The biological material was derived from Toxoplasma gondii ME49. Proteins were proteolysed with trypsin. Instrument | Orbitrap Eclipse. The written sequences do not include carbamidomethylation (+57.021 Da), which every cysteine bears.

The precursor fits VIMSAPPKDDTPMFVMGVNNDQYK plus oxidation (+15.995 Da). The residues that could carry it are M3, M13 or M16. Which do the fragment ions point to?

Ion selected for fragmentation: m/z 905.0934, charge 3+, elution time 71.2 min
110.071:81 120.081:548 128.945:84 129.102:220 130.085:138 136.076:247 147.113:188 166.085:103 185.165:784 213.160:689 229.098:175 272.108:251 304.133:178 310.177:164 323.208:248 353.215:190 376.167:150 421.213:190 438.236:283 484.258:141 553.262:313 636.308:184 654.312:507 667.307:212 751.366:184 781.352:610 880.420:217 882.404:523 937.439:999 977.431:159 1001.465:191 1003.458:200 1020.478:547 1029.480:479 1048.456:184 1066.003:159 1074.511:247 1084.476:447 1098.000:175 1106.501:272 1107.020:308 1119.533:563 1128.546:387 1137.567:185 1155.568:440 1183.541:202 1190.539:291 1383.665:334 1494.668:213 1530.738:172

The site of modification is M16; the peptide is VIMSAPPKDDTPMFVM[Oxidation]GVNNDQYK. Supporting ion data: y_9 at 1084.476, y_10 at 1183.541 and b_13 at 1383.665. Fit: M16, not M13. Looking at y_9 at 1084.476, b_11 at 1155.568 and b_13 at 1383.665, the match is with M16, not with M3.

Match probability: 99%
Identified fragments: {"Imm-F": 120.081, "y_1-H2O": 129.102, "y_1-NH3": 130.085, "Imm-Y": 136.076, "y_1": 147.113, "a_2": 185.165, "b_2": 213.160, "internal VM[Oxidation]G": 304.133, "y_2": 310.177, "internal PPK": 323.208, "internal PMF": 376.167, "y_3-NH3": 421.213, "y_3": 438.236, "b_5-H2O": 484.258, "y_4": 553.262, "internal PPKDDT": 654.312, "y_5": 667.307, "y_6": 781.352, "y_7": 880.420, "y_8": 937.439, "y_9-CH4SO": 1020.478, "y_19-CH4SO^2": 1074.511, "y_9": 1084.476, "y_19-NH3^2": 1098.000, "y_19^2": 1106.501, "b_11-H2O": 1137.567, "b_11": 1155.568, "y_10": 1183.541, "b_13": 1383.665, "b_14": 1530.738}